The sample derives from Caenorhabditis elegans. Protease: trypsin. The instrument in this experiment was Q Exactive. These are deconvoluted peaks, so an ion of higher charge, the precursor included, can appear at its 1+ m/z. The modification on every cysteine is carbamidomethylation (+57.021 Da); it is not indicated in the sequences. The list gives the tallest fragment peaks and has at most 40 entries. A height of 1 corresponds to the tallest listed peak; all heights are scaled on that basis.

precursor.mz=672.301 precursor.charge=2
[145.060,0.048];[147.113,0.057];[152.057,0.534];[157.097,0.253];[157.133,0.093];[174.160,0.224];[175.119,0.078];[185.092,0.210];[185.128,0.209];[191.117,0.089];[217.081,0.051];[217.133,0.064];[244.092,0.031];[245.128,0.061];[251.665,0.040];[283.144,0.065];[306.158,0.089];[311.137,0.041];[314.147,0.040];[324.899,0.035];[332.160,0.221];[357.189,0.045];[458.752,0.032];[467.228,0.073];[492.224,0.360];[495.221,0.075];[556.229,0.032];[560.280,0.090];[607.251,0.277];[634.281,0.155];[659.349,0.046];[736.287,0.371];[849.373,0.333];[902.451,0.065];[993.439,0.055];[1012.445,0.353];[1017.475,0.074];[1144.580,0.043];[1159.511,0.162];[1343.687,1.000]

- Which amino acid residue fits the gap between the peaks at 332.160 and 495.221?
  The gap amounts to 163.061; the matching residue is tyrosine (Y) at residue mass 163.063.

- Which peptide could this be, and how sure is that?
  - SPFYIEN[+0.9840]GEMR, probability 99%

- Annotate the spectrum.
  175.119 is y1 | 306.158 is y2 | 492.224 is y4 | 607.251 is y5 | 736.287 is y6 | 849.373 is y7 | 1012.445 is y8 | 1159.511 is y9 | 185.092 is b2 | 332.160 is b3 | 495.221 is b4 | 314.147 is b3-H2O | 157.097 is a2 | 467.228 is a4 | 217.133 is internal PF-CO | 245.128 is internal PF | 283.144 is internal FY-CO | 311.137 is internal FY

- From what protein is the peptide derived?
  Chromatin-remodeling complex ATPase chain isw-1 (isw-1, P41877), residues 123 to 133.